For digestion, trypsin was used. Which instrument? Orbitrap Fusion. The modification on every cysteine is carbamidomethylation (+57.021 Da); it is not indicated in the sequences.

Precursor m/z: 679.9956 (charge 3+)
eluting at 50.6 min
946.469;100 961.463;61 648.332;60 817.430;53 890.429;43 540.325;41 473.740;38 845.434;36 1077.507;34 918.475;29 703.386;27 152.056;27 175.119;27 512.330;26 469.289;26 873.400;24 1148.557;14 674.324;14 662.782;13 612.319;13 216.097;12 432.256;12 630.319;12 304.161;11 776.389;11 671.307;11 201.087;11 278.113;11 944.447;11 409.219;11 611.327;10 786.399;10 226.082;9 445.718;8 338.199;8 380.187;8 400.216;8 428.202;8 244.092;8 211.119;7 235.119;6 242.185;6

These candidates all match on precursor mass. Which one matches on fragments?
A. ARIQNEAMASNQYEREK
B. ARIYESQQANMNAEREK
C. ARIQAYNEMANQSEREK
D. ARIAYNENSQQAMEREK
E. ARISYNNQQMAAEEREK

Answer: C

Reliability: 99%
Peak assignments:
- 211.119: b2-NH3
- 216.097: int QS
- 226.082: int NE-H2O
- 244.092: int NE
- 278.113: int YN
- 380.187: y6-NH3++
- 400.216: b7-H2O++
- 409.219: b7++
- 432.256: y3
- 445.718: y7++
- 469.289: b4
- 473.740: b8++
- 512.330: a5
- 540.325: b5
- 630.319: y5-H2O
- 648.332: y5
- 674.324: prec-NH3+++
- 703.386: b6
- 776.389: y6
- 817.430: b7
- 873.400: y7-NH3
- 890.429: y7
- 918.475: a8
- 944.447: y8-NH3
- 946.469: b8
- 961.463: y8
- 1077.507: b9
- 1148.557: b10